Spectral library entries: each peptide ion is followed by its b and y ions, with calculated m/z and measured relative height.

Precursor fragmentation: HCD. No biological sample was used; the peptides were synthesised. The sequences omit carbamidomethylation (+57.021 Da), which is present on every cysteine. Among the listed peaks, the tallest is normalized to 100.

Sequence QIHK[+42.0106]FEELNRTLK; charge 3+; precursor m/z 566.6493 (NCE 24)
147.113: 14 [y1]
242.150: 7 [b2]
260.197: 1 [y2]
361.245: 1 [y3]
372.740: 13 [y6 2+]
379.209: 4 [b3]
437.261: 10 [y7 2+]
501.783: 3 [y8 2+]
517.346: 1 [y4]
549.314: 1 [b4]
575.317: 20 [y9 2+]
631.389: 10 [y5]
660.370: 33 [y10 2+]
719.875: 7 [b11 2+]
728.899: 100 [y11 2+]
744.473: 6 [y6]
776.418: 15 [b12 2+]
785.441: 9 [y12 2+]
825.425: 3 [b6]
873.515: 5 [y7]
954.468: 2 [b7]
1002.558: 2 [y8]

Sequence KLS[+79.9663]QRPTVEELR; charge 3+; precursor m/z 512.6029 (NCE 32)
175.119: 33 [y1]
242.186: 38 [b2]
288.203: 100 [y2]
347.176: 15 [b5 2+]
417.246: 17 [y3]
422.232: 15 [y7 2+]
500.283: 20 [y8 2+]
546.288: 26 [y4]
564.312: 76 [y9 2+]
624.803: 8 [b10 2+]
645.357: 16 [y5]
647.811: 15 [y10 2+]
746.404: 11 [y6]
843.457: 65 [y7]

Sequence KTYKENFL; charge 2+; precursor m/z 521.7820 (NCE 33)
132.102: 47 [y1]
230.150: 29 [b2]
261.158: 24 [b4 2+]
279.170: 53 [y2]
382.701: 6 [b6 2+]
393.213: 53 [y3]
456.235: 35 [b7 2+]
650.351: 59 [y5]
764.394: 29 [b6]
813.414: 82 [y6]
911.462: 29 [b7]
914.462: 100 [y7]

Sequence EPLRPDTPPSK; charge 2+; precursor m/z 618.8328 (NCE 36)
147.113: 36 [y1]
227.103: 2 [b2]
234.145: 8 [y2]
331.198: 48 [y3]
428.250: 91 [y4]
453.738: 10 [b8 2+]
496.288: 15 [b4]
529.298: 41 [y5]
554.311: 27 [y10 2+]
708.367: 100 [b6]
741.378: 15 [y7]
809.415: 95 [b7]
897.479: 4 [y8]
1010.563: 3 [y9]
1090.553: 10 [b10]

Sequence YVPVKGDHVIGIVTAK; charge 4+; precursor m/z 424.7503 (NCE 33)
147.113: 78 [y1]
209.637: 8 [y4 2+]
218.150: 49 [y2]
263.139: 46 [b2]
319.198: 96 [y3]
418.266: 55 [y4]
446.270: 3 [y13 3+]
448.735: 16 [b8 2+]
469.295: 6 [y9 2+]
478.621: 29 [y14 3+]
498.269: 7 [b9 2+]
531.350: 9 [y5]
555.319: 13 [y11 2+]
583.322: 5 [b11 2+]
588.372: 100 [y6]
619.367: 52 [y12 2+]
668.901: 21 [y13 2+]
701.456: 70 [y7]
717.427: 11 [y14 2+]
800.524: 16 [y8]
896.462: 13 [b8]
937.583: 3 [y9]
1109.631: 5 [y11]

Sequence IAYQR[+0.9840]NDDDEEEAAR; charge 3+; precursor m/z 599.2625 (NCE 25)
175.119: 1 [y1]
185.128: 19 [b2]
246.156: 2 [y2]
317.193: 5 [y3]
446.236: 9 [y4]
546.733: 6 [b9 2+]
575.278: 11 [y5]
611.255: 2 [b10 2+]
660.769: 5 [y11 2+]
675.776: 2 [b11 2+]
704.321: 6 [y6]
724.798: 13 [y12 2+]
806.330: 100 [y13 2+]
819.348: 2 [y7]
841.848: 63 [y14 2+]
1092.459: 4 [b9]
1221.502: 2 [b10]

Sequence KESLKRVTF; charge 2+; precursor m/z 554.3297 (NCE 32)
166.086: 8 [y1]
258.145: 8 [b2]
267.134: 8 [y2]
425.761: 17 [y7 2+]
471.790: 17 [b8 2+]
490.282: 21 [y8 2+]
522.303: 12 [y4]
650.398: 21 [y5]
763.482: 12 [y6]
850.515: 100 [y7]
979.557: 75 [y8]

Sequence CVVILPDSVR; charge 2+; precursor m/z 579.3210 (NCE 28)
175.119: 2 [y1]
260.106: 69 [b2]
287.153: 1 [y5 2+]
343.695: 1 [y6 2+]
359.175: 49 [b3]
361.219: 9 [y3]
472.259: 19 [b4]
476.246: 1 [y4]
573.299: 65 [y5]
585.343: 5 [b5]
686.383: 52 [y6]
799.467: 67 [y7]
898.536: 100 [y8]
997.604: 2 [y9]

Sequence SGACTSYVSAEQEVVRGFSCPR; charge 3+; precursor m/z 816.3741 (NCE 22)
145.061: 5 [b2]
216.098: 10 [b3]
376.129: 15 [b4]
564.208: 5 [b6]
667.835: 5 [y11 2+]
727.272: 5 [b7]
732.357: 15 [y12 2+]
767.875: 15 [y13 2+]
811.391: 100 [y14 2+]
826.340: 10 [b8]
860.925: 60 [y15 2+]
942.457: 55 [y16 2+]
985.973: 85 [y17 2+]
1036.497: 60 [y18 2+]
1116.512: 15 [y19 2+]